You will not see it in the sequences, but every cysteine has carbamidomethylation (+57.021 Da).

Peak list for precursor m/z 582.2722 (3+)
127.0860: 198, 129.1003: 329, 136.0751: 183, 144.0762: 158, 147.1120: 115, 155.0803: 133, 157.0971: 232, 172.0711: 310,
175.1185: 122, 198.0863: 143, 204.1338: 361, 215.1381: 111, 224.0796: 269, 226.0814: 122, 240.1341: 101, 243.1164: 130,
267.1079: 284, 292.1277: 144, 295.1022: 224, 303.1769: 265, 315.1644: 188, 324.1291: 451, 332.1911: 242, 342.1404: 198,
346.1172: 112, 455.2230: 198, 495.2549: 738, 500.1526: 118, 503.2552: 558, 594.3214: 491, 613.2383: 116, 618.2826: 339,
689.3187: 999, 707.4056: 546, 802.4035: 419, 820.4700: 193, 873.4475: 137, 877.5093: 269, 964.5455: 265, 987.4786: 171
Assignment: [+43.0058]-QCANLQNAIADAEQR - fair, 75%; alternatively other - speculative, 25%
Fragment annotation: 689.3187 y(6) | 503.2552 y(4) | 802.4035 y(7) | 618.2826 y(5) | 172.0711 b(1) | 303.1769 y(2) | 987.4786 y(9) | 144.0762 a(1) | 873.4475 y(8) | 175.1185 y(1) | 500.1526 b(4)-NH3 | 613.2383 b(5)-NH3 | 346.1172 internal-CAN

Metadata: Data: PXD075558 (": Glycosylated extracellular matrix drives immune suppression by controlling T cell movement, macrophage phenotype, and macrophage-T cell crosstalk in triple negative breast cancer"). This sample is of Homo sapiens origin. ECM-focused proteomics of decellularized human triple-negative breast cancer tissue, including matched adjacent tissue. The sample was digested using trypsin. Acquisition instrument: Q Exactive.